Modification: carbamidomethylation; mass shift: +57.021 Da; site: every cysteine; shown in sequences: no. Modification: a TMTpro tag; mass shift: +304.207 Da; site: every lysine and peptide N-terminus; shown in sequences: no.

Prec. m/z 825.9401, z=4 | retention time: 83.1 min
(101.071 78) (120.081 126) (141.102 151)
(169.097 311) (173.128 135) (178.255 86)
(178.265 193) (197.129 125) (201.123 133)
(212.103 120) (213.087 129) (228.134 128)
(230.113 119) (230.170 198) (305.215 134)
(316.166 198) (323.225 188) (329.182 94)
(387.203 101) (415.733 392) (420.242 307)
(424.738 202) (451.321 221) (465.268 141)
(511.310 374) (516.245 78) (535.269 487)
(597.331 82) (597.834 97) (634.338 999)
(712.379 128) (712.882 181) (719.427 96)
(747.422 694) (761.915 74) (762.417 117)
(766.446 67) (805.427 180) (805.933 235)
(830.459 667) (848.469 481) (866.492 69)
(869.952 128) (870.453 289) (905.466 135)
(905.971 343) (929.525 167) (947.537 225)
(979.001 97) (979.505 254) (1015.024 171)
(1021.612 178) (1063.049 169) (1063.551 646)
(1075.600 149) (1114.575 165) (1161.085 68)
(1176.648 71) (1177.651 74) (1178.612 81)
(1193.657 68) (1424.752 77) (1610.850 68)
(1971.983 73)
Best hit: N(+0.98)DVITVQTPAFAESVTEGDVRWEK (0.99)
Modifications: deamidation on N1
Formula: C134[13C]14H232N32[15N]4O48
Mass error: +4.3 ppm
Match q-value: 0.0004
Organism: Mus musculus
Observed mass: 3299.731 Da
Fragment matches: 101.071 immonium Q, 120.081 immonium F, 141.102 internal PA-CO, 169.097 internal PA, 173.128 internal TV-CO, 201.123 internal TV, 212.103 internal QT-H2O, 228.134 internal VQ, 230.113 internal QT, 305.215 cleaved tag, 316.166 internal PAF, 329.182 internal TVQ, 387.203 internal PAFA, 420.242 b1+, 451.321 y1+, 511.310 y5++, 516.245 internal PAFAE, 535.269 b2+, 597.331 y7++, 597.834 y7++ isotope, 634.338 b3+, 712.379 y9++, 712.882 y9++ isotope, 719.427 a4+, 747.422 b4+, 761.915 y10++, 762.417 y10++ isotope, 766.446 y3+, 805.427 y11++, 805.933 y11++ isotope, 830.459 b5-H2O+, 848.469 b5+, 869.952 y12++, 905.466 y13++, 929.525 b6-H2O+, 947.537 b6+, 979.001 y14++, 1021.612 y5+, 1063.049 y16++, 1075.600 b7+, 1176.648 b8+, 1177.651 b8+ isotope, 1193.657 y7+

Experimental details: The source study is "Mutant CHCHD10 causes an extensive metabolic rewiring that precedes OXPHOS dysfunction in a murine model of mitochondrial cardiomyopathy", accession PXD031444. The sample material stems from Mus musculus. Experimental condition: material: heart. The digest was prepared with trypsin. Fragmentation: HCD; instrument: Orbitrap Fusion Lumos.